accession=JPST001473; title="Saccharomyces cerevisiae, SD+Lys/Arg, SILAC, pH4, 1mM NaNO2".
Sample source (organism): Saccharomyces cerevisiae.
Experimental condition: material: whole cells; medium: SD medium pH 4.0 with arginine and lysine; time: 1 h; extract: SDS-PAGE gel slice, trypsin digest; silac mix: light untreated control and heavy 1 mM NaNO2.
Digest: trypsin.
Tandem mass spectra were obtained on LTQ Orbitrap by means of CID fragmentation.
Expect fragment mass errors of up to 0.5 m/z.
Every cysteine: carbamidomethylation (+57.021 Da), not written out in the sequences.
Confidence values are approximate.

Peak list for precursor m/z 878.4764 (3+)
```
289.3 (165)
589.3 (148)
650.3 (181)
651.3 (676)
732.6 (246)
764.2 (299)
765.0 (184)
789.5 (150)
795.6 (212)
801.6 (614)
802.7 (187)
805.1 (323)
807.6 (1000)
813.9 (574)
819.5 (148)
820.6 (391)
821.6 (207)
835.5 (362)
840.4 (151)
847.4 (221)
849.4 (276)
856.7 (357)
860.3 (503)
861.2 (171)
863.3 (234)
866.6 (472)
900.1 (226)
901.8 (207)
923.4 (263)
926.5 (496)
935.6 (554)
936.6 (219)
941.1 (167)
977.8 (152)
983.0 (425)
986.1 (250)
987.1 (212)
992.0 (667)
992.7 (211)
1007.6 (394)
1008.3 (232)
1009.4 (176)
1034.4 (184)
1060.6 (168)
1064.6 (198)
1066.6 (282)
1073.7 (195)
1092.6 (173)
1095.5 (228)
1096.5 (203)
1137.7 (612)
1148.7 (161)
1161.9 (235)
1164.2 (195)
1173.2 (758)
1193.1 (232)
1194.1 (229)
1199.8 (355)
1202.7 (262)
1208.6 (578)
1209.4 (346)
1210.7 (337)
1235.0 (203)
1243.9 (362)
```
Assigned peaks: 289.3 = y3, 651.3 = y6, 764.2 = y7, 835.5 = y8, 1007.6 = y10, 1210.7 = y23^2, 732.6 = b15^2, 813.9 = b16^2, 849.4 = b17^2, 900.1 = b18^2, 935.6 = b19^2, 992.0 = b20^2, 1073.7 = b21^2, 1137.7 = b22^2, 1173.2 = b23^2, 1208.6 = b24^2, 1243.9 = b25^2, 1060.6 = b11-NH3, 805.1 = b16-H2O^2, 1164.2 = b23-H2O^2, 1199.8 = b24-H2O^2, 1148.7 = a12, 807.6 = y16^2 or y23^3
Best match: AAAPPPVRLFGVEGTYATALYQAAAK - 99%
Chemical formula: C122H189N31O34
Monoisotopic mass: 2632.4013 Da
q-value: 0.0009
Species: Saccharomyces cerevisiae
Neutral mass: 2632.407 Da
Residues the ladder does not order: P4-T15